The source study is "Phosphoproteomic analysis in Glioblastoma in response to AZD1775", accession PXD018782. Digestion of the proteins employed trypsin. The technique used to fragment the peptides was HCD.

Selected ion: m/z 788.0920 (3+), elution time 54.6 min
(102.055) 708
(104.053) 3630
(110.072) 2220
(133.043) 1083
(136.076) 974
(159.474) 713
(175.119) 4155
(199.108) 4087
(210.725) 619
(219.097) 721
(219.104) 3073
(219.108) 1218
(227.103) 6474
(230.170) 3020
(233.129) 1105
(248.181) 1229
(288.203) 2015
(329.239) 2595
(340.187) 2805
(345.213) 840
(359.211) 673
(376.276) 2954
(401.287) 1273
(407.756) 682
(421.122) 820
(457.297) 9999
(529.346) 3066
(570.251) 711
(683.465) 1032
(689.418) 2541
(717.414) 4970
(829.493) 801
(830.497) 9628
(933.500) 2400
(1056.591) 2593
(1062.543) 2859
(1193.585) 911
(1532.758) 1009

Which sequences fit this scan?
  [TMT6plex]-VQPYLPELMEC[Carbamidomethyl]MLQLLR (prob. 0.99)

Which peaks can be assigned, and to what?
  102.055 imm. E
  104.053 imm. M
  133.043 imm. C(cam)
  136.076 imm. Y
  175.119 y1
  199.108 internal PE-CO
  227.103 internal PE
  230.170 whole tag
  288.203 y2
  329.239 b1
  340.187 internal LPE
  401.287 y3
  421.122 internal MEC[Carbamidomethyl]
  457.297 b2
  529.346 y4
  689.418 a4
  717.414 b4
  830.497 b5
  933.500 y7
  1056.591 b7
  1062.543 y8
  1193.585 y9
  1532.758 y12

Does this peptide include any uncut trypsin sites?
No site was missed.

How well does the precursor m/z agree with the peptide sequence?
The calculated value is m/z 788.0893, and the resulting error is +3.4 ppm.

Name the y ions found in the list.
y1, y2, y3, y4, y7, y8, y9 and y12.

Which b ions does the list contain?
b1, b2, b4, b5 and b7.